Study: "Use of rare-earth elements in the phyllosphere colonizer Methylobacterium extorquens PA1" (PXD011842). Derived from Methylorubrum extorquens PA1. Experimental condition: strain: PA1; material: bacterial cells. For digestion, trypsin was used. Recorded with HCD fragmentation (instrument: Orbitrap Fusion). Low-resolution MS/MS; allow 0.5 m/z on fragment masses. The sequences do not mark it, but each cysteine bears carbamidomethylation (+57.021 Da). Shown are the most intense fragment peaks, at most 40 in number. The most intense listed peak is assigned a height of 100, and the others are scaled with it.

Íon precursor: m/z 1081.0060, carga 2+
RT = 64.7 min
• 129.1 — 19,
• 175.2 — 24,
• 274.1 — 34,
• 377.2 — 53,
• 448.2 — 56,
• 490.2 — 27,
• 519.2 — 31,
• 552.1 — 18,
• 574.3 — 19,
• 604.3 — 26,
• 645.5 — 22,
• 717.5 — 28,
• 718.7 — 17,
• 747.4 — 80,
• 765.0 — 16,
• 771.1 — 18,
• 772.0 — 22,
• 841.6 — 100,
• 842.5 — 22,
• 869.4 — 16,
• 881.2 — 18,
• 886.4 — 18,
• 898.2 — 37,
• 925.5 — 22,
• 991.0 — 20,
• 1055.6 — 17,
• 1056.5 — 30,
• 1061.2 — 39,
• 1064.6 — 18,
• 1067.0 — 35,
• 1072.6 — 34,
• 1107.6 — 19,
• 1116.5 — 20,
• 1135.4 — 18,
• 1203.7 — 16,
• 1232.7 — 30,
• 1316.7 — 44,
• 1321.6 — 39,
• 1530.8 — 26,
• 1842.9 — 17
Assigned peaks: 175.2 y1 +R; 274.1 y2 +V; 1055.6 y10; 377.2 b4; 490.2 b5 +I; 604.3 b6 +N; 717.5 b7 +L; 1203.7 b12; 519.2 y10-H2O^2+; 772.0 b16-H2O^2+; 718.7 b7 M+1
ID: (-17.03)-QHGAINLGQGFPDGQGPDDVR [0.90]
Molecular formula: C92H137N29O32 | Calculated monoisotopic mass: 2159.9984 Da | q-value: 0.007 | Neutral mass: 2159.997 Da